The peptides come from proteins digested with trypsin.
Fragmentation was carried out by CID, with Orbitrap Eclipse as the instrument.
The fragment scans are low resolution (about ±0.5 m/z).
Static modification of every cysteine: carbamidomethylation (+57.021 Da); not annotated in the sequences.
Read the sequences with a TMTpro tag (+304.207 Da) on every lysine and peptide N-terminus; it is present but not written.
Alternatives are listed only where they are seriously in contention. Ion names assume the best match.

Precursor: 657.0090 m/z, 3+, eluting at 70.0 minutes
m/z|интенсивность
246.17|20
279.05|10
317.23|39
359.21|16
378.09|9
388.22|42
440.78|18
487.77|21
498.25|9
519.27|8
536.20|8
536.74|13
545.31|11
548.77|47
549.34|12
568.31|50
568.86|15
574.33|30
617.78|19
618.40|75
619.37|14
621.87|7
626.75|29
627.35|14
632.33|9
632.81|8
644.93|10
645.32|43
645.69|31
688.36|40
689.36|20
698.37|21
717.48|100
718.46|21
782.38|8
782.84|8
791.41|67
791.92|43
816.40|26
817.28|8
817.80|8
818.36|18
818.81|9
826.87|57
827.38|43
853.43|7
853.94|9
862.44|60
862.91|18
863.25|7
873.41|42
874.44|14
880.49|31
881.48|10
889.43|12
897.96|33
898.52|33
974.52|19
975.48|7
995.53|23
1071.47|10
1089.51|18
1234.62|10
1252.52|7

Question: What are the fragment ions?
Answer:
y2 +AR: 246.17
y3 +A: 317.23
y4 +A: 388.22
y5 +W: 574.33
y6 +N: 688.36
y7 +Q: 816.40
y8 +G: 873.41
y9 +T: 974.52
y9++: 487.77
y10 +D: 1089.51
y10++: 545.31
y11 +Y: 1252.52
y11++: 626.75
b2 +DV: 519.27
b3 +V: 618.40
b4 +V: 717.48
b5 +Y: 880.49
b5++: 440.78
b6 +D: 995.53
b7++ +T: 548.77
b10++ +GQN: 698.37
b11++ +W: 791.41
b12++ +A: 826.87
b13++ +A: 862.44
b14++ +A: 897.96
y10-H2O: 1071.47
y11-H2O++: 617.78
b8-H2O++: 568.31
b9-H2O++: 632.33
b11-H2O++: 782.38
b12-H2O++: 817.80
b13-H2O++: 853.43
b3 M+1: 619.37
y6 M+1: 689.36
b4 M+1: 718.46
y7 M+1: 817.28
y8 M+1: 874.44
b5 M+1: 881.48
y9 M+1: 975.48

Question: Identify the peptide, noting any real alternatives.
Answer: DVVVYDTGQNWAAAR
How sure: secure, 99%

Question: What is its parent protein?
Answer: Thiosulfate sulfurtransferase, rhodanese (KY5_5983, A0A291QH16), residues 86 to 100.